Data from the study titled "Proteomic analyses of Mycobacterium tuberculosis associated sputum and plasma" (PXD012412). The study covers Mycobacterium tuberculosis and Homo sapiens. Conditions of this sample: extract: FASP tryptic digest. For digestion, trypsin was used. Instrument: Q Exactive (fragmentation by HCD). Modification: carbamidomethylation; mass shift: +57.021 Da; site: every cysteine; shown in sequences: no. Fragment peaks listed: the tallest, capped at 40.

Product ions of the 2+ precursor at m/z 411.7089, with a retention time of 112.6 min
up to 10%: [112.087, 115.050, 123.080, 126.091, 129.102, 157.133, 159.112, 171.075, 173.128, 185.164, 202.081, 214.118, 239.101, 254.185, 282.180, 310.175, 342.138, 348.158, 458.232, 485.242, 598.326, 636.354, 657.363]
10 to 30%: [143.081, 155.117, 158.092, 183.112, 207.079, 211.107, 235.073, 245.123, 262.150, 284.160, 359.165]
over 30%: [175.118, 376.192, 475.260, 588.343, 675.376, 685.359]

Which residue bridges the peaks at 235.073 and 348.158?
gap=113.085; residue=leucine or isoleucine (L/I); residue mass=113.084

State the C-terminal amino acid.
Arginine (R)

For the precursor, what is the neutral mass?
821.403 Da; that is (m/z − 1.00728) times 2.

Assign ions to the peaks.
{"y1": 175.118, "y2": 262.150, "y3": 376.192, "y4": 475.260, "y5": 588.343, "y6": 675.376, "b2": 235.073, "b3": 348.158, "y1-NH3": 158.092, "y2-NH3": 245.123, "y3-NH3": 359.165, "y4-NH3": 458.232, "y6-H2O": 657.363, "b2-CH4SO": 171.075, "b3-CH4SO": 284.160, "a2": 207.079, "NS internal": 202.081, "VN internal": 214.118, "imm(R-NH3)": 112.087}

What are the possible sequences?
M[Oxidation]SLVNSR (high, 99%)

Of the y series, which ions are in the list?
y1, y2, y3, y4, y5 and y6.

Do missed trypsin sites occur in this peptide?
Missed sites: 0.